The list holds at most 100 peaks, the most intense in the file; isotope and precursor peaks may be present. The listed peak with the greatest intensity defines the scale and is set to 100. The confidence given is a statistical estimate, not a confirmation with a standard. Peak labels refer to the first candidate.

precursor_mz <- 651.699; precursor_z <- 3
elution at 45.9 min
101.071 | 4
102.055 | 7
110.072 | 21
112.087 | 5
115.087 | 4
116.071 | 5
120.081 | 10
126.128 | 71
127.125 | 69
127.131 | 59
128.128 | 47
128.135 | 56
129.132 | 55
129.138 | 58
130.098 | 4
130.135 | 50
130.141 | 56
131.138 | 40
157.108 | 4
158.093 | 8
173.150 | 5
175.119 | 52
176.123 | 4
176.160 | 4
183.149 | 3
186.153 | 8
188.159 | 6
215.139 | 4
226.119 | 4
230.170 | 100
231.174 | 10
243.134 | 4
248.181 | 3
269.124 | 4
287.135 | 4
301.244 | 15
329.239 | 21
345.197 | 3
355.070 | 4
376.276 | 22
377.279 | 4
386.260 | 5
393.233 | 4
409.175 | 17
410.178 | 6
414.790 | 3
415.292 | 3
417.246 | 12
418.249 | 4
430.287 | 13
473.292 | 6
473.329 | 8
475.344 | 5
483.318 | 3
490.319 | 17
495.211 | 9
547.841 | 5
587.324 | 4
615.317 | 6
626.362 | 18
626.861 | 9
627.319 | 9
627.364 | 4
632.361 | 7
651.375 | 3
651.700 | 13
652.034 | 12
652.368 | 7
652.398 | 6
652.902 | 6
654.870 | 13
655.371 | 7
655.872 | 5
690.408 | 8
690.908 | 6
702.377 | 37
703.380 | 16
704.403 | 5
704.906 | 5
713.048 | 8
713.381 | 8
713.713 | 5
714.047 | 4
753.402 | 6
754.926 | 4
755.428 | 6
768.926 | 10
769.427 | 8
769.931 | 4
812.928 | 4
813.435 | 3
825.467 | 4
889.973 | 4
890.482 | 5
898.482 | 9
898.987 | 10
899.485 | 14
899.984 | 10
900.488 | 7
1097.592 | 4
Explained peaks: 175.119 y1, 417.246 y3, 702.377 y6, 812.928 y11^2, 329.239 b1, 430.287 b2, 632.361 b3, 626.362 b6^2, 654.870 b7^2, 704.403 b8^2, 768.926 b9^2, 825.467 b10^2, 157.108 y1-18, 158.093 y1-17, 287.135 y2-17, 753.402 y10-18^2, 301.244 a1, 651.700 parent^3, 102.055 E immonium, 112.087 R-17 immonium, 120.081 F immonium, 230.170 intact tag, 126.128 reporter, 127.125 reporter, 127.131 reporter, 128.128 reporter, 128.135 reporter, 129.132 reporter, 129.138 reporter, 130.135 reporter, 130.141 reporter, 131.138 reporter, 176.123 y1 iso1, 231.174 intact tag iso1, 418.249 y3 iso1, 626.861 b6^2 iso1, 627.364 b6^2 iso2, 652.034 parent^3 iso1, 652.368 parent^3 iso2, 655.371 b7^2 iso1, 655.872 b7^2 iso2, 703.380 y6 iso1, 704.906 b8^2 iso1, 769.427 b9^2 iso1, 769.931 b9^2 iso2, 813.435 y11^2 iso1
Peptide matches: {"[+229.1629]-VTW[+15.9949]FK[+229.1629]DGVEIER": 0.90}
Modified residues: a TMT 6/10/11-plex tag on the N-terminus, oxidation on W3 and a TMT 6/10/11-plex tag on K5 | Molecular formula: C84[13C]8H143N19[15N]2O25 | Monoisotopic mass: 1952.0773 Da | Cleavages seen: 9 of 11 | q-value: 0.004 | Observed mass: 1952.075 Da | Order not shown by the fragments: F4-D6

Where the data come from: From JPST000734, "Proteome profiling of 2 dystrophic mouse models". The sample was taken from Mus musculus. Digestion protease: trypsin. Acquired on Q Exactive with HCD.